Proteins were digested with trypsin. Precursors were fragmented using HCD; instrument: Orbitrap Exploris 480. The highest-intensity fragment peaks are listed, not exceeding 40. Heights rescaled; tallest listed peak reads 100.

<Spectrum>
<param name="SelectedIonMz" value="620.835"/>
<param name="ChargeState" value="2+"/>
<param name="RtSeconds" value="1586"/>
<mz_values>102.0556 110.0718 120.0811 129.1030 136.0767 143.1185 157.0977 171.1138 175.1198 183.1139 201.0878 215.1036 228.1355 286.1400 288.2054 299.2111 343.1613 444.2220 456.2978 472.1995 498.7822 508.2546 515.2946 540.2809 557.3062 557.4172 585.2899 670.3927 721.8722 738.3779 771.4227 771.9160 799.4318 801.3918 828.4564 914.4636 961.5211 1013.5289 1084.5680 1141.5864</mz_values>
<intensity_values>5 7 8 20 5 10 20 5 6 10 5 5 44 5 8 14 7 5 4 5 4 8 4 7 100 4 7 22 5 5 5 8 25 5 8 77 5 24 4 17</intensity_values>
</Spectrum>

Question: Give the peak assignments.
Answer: 102.06 = E immonium, 129.10 = a2, 143.12 = int AV-28, 157.10 = b2, 171.11 = int AV, 215.10 = int VD, 228.14 = b3, 286.14 = int AVD, 288.21 = y2, 343.16 = int GAVD, 540.28 = y5-17, 557.31 = y5, 670.39 = y6, 799.43 = y7, 914.46 = y8, 1013.53 = y9, 1084.57 = y10, 1141.59 = y11

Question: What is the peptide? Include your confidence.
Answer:
1) VGAVDELPGDRL | 0.99

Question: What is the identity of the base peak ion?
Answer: mz=557.3062; ion=y5; description=the last 5 residues (PGDRL), charge 1+